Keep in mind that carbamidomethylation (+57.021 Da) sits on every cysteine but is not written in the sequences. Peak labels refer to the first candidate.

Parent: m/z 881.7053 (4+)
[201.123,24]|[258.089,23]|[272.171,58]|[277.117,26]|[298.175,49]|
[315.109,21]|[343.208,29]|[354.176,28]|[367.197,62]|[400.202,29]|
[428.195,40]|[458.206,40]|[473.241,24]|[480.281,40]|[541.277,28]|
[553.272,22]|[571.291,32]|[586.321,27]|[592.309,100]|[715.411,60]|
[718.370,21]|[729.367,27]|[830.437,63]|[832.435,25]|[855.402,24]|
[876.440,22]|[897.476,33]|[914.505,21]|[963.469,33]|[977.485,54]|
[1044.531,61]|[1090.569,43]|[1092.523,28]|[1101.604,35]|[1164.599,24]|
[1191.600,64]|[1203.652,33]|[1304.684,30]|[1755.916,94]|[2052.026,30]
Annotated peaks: {"592.309": "y5", "729.367": "y6", "876.440": "y7", "977.485": "y8", "1090.569": "y9", "1203.652": "y10", "1755.916": "y16", "914.505": "b8", "2052.026": "y19-H2O", "541.277": "b5-H2O", "897.476": "b8-NH3", "298.175": "internal-TPV", "354.176": "internal-PGAQ", "428.195": "internal-LPCG", "473.241": "internal-PVFE", "553.272": "internal-PGAQAQ", "586.321": "internal-PVFEL"}
Putative peptide: NTPVFELLPCGIIQGEPGAQAQLITFHPSFNK (confidence 0.90)
Modified residues: only the fixed ones
Theoretical neutral mass: 3522.7970 Da
Explained intensity: 44%
Backbone bonds with an ion: 8 of 31
Protein: Aladin (Aaas, G3HV48)
Residues: 435-466
Protein's organism: Cricetulus griseus
Neutral mass: 3522.792 Da
Order taken from the database: N1-L8, P9-E16, P17-Q22, P28-K32

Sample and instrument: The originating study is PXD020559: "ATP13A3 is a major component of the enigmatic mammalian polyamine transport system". The sample analysed here came from Cricetulus griseus. The digesting enzyme was trypsin. Mass spectrometer used: Q Exactive HF. Peaks come from MaxQuant's processed lists, in which most multiply charged fragments are given as 1+.